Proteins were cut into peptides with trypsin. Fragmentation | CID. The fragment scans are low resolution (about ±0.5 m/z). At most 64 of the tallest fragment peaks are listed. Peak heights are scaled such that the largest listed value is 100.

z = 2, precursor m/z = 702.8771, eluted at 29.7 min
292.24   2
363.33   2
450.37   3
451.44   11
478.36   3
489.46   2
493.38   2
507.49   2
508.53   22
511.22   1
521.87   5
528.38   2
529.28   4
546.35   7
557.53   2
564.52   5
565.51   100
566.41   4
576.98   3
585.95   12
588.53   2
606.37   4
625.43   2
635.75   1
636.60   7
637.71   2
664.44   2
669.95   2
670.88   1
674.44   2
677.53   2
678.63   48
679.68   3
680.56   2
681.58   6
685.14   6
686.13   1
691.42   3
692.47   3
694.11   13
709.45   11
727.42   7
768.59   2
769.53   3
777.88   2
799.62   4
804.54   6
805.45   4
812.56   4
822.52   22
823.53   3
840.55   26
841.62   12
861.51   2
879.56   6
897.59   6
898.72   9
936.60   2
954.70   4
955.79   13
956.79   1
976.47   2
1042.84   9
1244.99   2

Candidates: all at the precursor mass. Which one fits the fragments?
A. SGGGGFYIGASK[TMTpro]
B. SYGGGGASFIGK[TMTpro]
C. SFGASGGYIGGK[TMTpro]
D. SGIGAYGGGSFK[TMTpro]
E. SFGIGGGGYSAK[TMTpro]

(C)
Ion matches (b and y): 2 for A, 6 for B, 20 for C, 5 for D and 6 for E.

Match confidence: 0.99
Assigned peaks: 565.51 = y_3, 678.63 = y_4, 840.55 = b_9, 822.52 = b_9-H2O, 508.53 = y_2, 694.11 = p-H2O 2+, 955.79 = y_7, 585.95 = y_10 2+, 451.44 = y_1, 709.45 = b_8-H2O, 898.72 = y_6, 1042.84 = y_8, 727.42 = b_8, 546.35 = b_7-H2O, 879.56 = b_10-H2O, 897.59 = b_10, 564.52 = b_7, 812.56 = a_9, 566.41 = y_3 isotope, 954.70 = b_11, 823.53 = b_9-H2O isotope, 679.68 = y_4 isotope, 450.37 = b_5, 292.24 = b_3, 363.33 = b_4, 936.60 = b_11-H2O, 956.79 = y_7 isotope